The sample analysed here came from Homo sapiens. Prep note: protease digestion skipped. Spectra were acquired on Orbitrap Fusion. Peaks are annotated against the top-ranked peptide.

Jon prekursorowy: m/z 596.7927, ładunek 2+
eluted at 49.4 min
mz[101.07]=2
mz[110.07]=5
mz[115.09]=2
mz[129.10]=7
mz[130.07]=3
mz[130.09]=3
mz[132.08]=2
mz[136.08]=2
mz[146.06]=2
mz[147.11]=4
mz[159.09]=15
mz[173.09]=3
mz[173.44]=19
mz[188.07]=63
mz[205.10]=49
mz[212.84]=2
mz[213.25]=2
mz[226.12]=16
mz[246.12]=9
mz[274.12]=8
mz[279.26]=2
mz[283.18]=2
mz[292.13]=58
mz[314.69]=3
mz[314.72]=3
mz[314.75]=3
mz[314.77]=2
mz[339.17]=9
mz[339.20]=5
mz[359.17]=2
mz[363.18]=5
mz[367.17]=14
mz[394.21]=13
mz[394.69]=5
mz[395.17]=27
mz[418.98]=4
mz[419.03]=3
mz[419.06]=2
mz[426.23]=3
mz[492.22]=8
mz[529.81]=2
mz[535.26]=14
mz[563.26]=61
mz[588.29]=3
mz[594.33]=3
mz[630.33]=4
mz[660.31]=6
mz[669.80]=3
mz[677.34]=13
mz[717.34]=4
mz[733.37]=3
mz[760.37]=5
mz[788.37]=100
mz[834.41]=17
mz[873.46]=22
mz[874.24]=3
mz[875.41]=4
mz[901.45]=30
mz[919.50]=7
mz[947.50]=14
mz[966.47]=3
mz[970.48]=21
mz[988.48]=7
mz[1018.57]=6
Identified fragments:
m/z 205.10: y1 +W
m/z 292.13: y2 +S
m/z 630.33: y5 +PQI
m/z 395.17: b4
m/z 492.22: b5 +P
m/z 563.26: b6 +A
m/z 660.31: b7 +P
m/z 788.37: b8 +Q
m/z 394.69: b8^2+
m/z 901.45: b9 +I
m/z 988.48: b10 +S
m/z 274.12: y2-18
m/z 970.48: b10-18
m/z 173.09: a2
m/z 367.17: a4
m/z 535.26: a6
m/z 760.37: a8
m/z 873.46: a9
m/z 226.12: int PQ
m/z 339.20: int PQI
m/z 363.18: int GHPA
m/z 394.21: int PAPQ
m/z 426.23: int PQIS
m/z 594.33: int PAPQIS
m/z 101.07: imm(Q)
m/z 110.07: imm(H)
m/z 159.09: imm(W)
Top candidate: AEGHPAPQISW
Assignment confidence: 0.99
Matched intensity: 68%
Backbone bonds with an ion: 7 of 10
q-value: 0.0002
Protein match: Leucine-rich repeats and immunoglobulin-like domains protein 2 (LRIG2, O94898)
Residues the ladder does not order: A1-H4